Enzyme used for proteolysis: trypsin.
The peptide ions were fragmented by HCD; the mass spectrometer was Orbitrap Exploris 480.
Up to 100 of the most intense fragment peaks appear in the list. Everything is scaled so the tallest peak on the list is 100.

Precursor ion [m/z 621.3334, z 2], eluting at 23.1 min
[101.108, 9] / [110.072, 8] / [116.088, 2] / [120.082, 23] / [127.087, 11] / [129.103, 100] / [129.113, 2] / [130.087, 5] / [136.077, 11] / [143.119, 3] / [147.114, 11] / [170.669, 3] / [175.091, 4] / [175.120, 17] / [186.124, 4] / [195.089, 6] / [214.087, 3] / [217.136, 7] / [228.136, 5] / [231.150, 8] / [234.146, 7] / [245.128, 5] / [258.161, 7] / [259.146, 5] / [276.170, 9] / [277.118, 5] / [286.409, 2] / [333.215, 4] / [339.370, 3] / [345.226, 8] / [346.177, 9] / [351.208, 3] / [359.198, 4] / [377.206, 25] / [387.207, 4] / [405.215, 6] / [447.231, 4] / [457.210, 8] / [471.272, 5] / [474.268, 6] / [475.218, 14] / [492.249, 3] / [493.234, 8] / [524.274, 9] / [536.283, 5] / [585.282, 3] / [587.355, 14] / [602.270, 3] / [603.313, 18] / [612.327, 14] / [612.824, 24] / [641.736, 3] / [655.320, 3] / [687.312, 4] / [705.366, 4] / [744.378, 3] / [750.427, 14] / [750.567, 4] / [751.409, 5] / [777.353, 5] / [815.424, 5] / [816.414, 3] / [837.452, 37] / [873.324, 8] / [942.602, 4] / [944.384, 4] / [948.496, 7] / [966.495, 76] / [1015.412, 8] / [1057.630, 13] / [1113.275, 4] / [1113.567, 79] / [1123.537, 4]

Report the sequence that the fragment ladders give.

Precursor neutral mass is 1240.652 Da (m/z 621.3334, charge state 2+).

y ladder as read from the C-terminus, with water plus a proton (19.018) as the base:
y1 175.120: +156.102 = R
y3 345.226: +170.106 = a mass that would fit A + V, or G + L/I
y4 474.268: +129.042 = E
y5 587.355: +113.087 = L/I
y6 750.427: +163.072 = Y
y7 837.452: +87.025 = S
y8 966.495: +129.043 = E
y9 1113.567: +147.072 = F
Last y ion to MH+: 128.09 = K

Start at 1.007 (a proton) and follow the b series from the N-terminus:
b2 276.170: +275.163 = a mass that would fit F + K
b3 405.215: +129.045 = E
b4 492.249: +87.034 = S
b5 655.320: +163.071 = Y

Result: KFESYLE[gap 170.106]R, incomplete where a mass is shown. Leu and Ile weigh the same, so both are written L.

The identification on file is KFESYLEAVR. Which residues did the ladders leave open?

AV weighs 170.106, for the gap of 170.106.
The peptide's calculated mass is 1240.645 Da.

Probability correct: 99%
Assigned peaks: 175.120 y1, 345.226 y3, 474.268 y4, 587.355 y5, 750.427 y6, 837.452 y7, 966.495 y8, 1113.567 y9, 276.170 b2, 405.215 b3, 492.249 b4, 655.320 b5, 258.161 b2-H2O, 259.146 b2-NH3, 387.207 b3-H2O, 475.218 b4-NH3, 101.108 a1, 612.327 prec-H2O^2, 612.824 prec-NH3^2, 277.118 internal FE, 493.234 internal ESYL, 120.082 imm. F, 129.113 imm. R, 136.077 imm. Y